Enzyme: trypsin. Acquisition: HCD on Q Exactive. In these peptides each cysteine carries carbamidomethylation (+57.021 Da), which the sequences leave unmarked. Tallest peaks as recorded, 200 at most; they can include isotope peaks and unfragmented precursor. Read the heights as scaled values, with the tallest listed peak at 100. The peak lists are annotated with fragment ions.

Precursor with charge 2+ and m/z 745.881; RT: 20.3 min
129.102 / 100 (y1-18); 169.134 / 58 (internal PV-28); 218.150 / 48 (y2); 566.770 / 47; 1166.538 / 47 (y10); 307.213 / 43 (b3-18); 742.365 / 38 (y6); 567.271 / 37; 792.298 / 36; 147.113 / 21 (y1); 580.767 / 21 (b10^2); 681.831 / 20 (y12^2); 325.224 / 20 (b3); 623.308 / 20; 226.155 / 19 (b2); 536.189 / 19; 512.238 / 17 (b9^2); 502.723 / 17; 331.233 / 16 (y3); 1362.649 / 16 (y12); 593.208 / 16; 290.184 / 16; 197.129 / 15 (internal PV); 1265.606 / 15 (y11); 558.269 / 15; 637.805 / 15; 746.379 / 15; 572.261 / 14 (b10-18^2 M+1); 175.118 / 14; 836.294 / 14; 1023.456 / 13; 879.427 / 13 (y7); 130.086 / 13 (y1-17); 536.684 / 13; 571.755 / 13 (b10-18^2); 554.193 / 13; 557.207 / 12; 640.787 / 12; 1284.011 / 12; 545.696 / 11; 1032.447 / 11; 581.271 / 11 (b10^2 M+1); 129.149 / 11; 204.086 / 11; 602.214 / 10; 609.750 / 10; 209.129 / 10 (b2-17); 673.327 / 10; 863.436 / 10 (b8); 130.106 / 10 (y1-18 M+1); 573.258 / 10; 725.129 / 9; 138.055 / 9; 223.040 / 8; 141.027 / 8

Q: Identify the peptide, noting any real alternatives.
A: KPVSEAHNCHLAK
Reliability: 99%
Could also be: none in contention

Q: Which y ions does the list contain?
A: y1, y2, y3, y6, y7, y10, y11 and y12.